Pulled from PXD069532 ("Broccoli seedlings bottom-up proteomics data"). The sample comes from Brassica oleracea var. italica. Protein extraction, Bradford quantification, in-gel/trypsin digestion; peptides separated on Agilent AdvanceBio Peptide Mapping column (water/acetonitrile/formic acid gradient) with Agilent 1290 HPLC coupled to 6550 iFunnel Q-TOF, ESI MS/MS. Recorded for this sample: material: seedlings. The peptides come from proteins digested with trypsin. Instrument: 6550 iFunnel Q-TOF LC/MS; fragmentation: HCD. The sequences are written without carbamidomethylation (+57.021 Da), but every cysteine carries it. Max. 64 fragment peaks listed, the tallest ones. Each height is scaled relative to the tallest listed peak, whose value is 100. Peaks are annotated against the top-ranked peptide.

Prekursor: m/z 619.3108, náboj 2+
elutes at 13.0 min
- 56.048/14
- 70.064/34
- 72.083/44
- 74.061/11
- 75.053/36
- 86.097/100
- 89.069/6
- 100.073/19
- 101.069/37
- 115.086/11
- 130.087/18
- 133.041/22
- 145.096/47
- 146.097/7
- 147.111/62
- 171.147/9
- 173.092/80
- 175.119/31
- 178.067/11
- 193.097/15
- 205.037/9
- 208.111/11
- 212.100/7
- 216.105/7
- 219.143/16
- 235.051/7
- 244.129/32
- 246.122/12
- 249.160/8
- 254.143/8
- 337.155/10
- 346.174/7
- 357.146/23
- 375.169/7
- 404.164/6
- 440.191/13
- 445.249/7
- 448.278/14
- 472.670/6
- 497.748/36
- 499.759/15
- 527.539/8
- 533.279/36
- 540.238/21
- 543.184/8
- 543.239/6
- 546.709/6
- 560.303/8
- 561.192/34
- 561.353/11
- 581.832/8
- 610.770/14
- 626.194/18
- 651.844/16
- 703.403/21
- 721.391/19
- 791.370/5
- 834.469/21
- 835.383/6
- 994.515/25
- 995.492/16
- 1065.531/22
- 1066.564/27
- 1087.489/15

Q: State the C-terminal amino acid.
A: K = lysine.

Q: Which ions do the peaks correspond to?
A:
| m/z | ion |
|---|---|
| 72.083 | imm(V) |
| 74.061 | a1 |
| 86.097 | imm(L/I) |
| 130.087 | y1-NH3 |
| 145.096 | a2 |
| 146.097 | a2 isotope |
| 147.111 | y1 |
| 173.092 | b2 |
| 244.129 | b3 |
| 375.169 | int(CLT) |
| 404.164 | b4 |
| 448.278 | y4 |
| 497.748 | y8++ |
| 533.279 | y9++ |
| 561.353 | y5 |
| 721.391 | y6 |
| 834.469 | y7 |
| 994.515 | y8 |
| 1065.531 | y9 |

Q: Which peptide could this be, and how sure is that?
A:
1) TAACLCLTTVK [confident]

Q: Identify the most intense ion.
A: For m/z 86.097, the assignment is imm(L/I): the immonium ion of leucine or isoleucine.

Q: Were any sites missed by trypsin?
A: None.

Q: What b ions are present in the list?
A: b2, b3 and b4.

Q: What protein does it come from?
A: 60S ribosomal protein L7a (BOLC3T15450H, A0A3P6ATX9), residues 201 to 211 (not unique: other genes encoding it, 4).